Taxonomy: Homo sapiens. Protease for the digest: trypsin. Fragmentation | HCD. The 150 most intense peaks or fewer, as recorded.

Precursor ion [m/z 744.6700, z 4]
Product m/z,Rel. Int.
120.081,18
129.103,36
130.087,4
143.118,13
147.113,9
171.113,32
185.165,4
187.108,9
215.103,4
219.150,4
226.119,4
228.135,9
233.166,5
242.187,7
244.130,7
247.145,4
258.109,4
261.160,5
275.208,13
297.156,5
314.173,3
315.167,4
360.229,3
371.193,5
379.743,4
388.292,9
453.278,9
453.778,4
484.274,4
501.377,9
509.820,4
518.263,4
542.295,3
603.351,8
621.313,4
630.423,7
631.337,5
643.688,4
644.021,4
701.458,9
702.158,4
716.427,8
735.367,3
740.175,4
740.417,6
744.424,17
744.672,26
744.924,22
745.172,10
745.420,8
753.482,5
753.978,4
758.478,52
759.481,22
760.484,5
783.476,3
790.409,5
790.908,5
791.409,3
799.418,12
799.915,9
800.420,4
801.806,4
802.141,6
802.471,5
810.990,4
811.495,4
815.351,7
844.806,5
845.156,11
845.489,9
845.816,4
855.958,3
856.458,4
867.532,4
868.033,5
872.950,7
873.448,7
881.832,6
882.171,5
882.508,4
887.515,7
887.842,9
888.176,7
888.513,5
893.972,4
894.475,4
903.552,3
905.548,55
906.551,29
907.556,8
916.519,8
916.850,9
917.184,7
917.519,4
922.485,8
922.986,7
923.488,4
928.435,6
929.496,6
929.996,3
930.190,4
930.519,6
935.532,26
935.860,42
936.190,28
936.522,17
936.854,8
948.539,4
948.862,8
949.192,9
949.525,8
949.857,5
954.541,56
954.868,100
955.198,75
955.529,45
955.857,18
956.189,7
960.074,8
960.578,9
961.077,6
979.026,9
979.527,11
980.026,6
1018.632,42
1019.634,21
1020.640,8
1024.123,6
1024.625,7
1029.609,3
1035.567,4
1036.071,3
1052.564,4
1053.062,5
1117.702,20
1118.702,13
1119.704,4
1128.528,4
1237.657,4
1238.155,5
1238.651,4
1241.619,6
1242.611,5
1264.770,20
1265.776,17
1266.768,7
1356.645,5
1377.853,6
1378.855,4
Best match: LGGSQEDQIKNAIDKLFVLFGAEILKK as its M+1 isotope, 90%
Modified residues: none; Formula: C136H224N34O40; Calculated mass: 2973.6539 Da; Explained intensity: 82%; Backbone bonds with an ion: 23 of 26; Source protein: Transaldolase (TALDO1, P37837); Residues: 72-98; Species: Homo sapiens; Precursor neutral mass: 2974.651 Da (M+1 peak); Order taken from the database: Q5-E6, D7-Q8, N11-A12
What each peak is:
ion	m/z
immonium F	120.081
y1-H2O	129.103
y1-NH3	130.087
a2	143.118
y1	147.113
b2	171.113
int FV-CO	219.150
b3	228.135
int LF-CO	233.166
int IK	242.187
int DK	244.130
int FV	247.145
int QE	258.109
int LF	261.160
y2	275.208
b4-H2O	297.156
int AEI	314.173
b4	315.167
int LFV	360.229
int GAEI	371.193
y7++	379.743
y3	388.292
y8++	453.278
y8++ isotope	453.778
y4	501.377
y9++	509.820
b12++	621.313
y5	630.423
y6	701.458
b14++	735.367
parent++++	744.424
parent++++ isotope	744.672
parent++++ 2nd isotope	744.924
parent++++ 3rd isotope	745.172
y13++	753.482
y13++ isotope	753.978
y7	758.478
y7 isotope	759.481
y7 2nd isotope	760.484
b15-H2O++	790.409
b15-H2O++ isotope	790.908
b15-H2O++ 2nd isotope	791.409
b15++	799.418
b15++ isotope	799.915
b15++ 2nd isotope	800.420
y21+++	801.806
y21+++ isotope	802.141
y21+++ 2nd isotope	802.471
y14++	810.990
y14++ isotope	811.495
b8	815.351
b16++	855.958
b16++ isotope	856.458
y15++	867.532
y15++ isotope	868.033
y23+++	887.515
y23+++ isotope	887.842
y23+++ 2nd isotope	888.176
y23+++ 3rd isotope	888.513
y8	905.548
y8 isotope	906.551
y8 2nd isotope	907.556
y24+++	916.519
y24+++ isotope	916.850
y24+++ 2nd isotope	917.184
y24+++ 3rd isotope	917.519
b9	928.435
b17++	929.496
b17++ isotope	929.996
y25+++	935.532
y25+++ isotope	935.860
y25+++ 2nd isotope	936.190
y25+++ 3rd isotope	936.522
y26+++	954.541
y26+++ isotope	954.868
y26+++ 2nd isotope	955.198
y26+++ 3rd isotope	955.529
y17++	960.074
y17++ isotope	960.578
y17++ 2nd isotope	961.077
b18++	979.026
b18++ isotope	979.527
b18++ 2nd isotope	980.026
y9	1018.632
y9 isotope	1019.634
y9 2nd isotope	1020.640
y18++	1024.123
y18++ isotope	1024.625
b19++	1035.567
b19++ isotope	1036.071
y10	1117.702
y10 isotope	1118.702
y10 2nd isotope	1119.704
b23++	1237.657
b23++ isotope	1238.155
b23++ 2nd isotope	1238.651
b12	1241.619
y11	1264.770
y11 isotope	1265.776
y12	1377.853
y12 isotope	1378.855